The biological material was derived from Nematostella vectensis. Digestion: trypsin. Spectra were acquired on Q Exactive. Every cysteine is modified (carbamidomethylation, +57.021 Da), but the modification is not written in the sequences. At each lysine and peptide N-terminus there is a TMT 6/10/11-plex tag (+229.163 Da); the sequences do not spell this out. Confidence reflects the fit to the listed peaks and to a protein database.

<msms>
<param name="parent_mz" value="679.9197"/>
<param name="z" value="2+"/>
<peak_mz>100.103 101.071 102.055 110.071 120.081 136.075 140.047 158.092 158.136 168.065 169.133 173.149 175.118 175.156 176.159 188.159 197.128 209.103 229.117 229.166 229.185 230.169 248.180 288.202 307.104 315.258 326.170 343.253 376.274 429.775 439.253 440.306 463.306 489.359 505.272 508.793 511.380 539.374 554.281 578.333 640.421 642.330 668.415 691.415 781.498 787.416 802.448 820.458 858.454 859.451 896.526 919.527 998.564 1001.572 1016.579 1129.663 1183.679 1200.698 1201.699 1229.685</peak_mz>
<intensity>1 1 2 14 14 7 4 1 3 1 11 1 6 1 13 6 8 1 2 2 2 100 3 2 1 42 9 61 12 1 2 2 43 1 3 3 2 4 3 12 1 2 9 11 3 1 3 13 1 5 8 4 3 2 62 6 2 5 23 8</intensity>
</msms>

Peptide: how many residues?
Number of residues: 8.

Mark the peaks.
376.274 y1
463.306 y2
578.333 y3
691.415 y4
820.458 y5
919.527 y6
1016.579 y7
508.793 y7++
343.253 b1
440.306 b2
539.374 b3
668.415 b4
781.498 b5
896.526 b6
802.448 y5-H2O
998.564 y7-H2O
315.258 a1
511.380 a3
640.421 a4
169.133 internal PV-CO
197.128 internal PV
229.117 internal VE
326.170 internal PVE
439.253 internal PVEI
554.281 internal PVEID
102.055 immonium E
230.169 intact tag

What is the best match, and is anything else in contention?
1. LPVEIDSK, probability 99%